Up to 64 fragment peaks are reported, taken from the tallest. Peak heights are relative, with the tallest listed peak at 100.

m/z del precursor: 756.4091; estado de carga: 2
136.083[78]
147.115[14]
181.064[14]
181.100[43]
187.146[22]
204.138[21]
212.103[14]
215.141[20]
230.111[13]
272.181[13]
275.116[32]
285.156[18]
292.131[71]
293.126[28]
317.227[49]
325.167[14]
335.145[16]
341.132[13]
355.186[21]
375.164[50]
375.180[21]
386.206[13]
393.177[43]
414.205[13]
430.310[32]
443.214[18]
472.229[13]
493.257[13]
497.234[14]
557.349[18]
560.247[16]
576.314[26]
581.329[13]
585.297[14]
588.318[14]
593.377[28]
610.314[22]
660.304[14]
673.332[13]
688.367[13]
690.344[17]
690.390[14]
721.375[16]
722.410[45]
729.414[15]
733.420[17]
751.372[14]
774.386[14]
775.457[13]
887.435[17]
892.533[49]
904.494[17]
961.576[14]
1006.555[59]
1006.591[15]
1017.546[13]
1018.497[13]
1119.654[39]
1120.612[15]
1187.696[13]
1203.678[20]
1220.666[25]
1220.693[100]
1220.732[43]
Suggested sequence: YQTLNGIEYLLGK
Reliability: near certain, 99%
Modified residues: none
Molecular formula: C70H110N16O21
Precursor error: +0.3 ppm
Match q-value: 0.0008
Observed mass: 1510.804 Da
Order taken from the database: Y1-Q2, G6-I7
Matched peaks:
  136.083 a1
  147.115 y1
  187.146 int TL-CO
  204.138 y2
  215.141 int TL
  275.116 b2-NH3
  285.156 int LNG
  292.131 b2
  317.227 y3
  375.164 b3-H2O
  386.206 int TLNG
  393.177 b3
  414.205 int NGIE
  430.310 y4
  593.377 y5
  660.304 b6-NH3
  722.410 y6
  892.533 y8
  1006.555 y9
  1119.654 y10
  1203.678 y11-NH3
  1220.693 y11

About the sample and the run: The study covers Arabidopsis thaliana and Zea mays. Digested with trypsin. The mass spectrometer was TripleTOF 5600.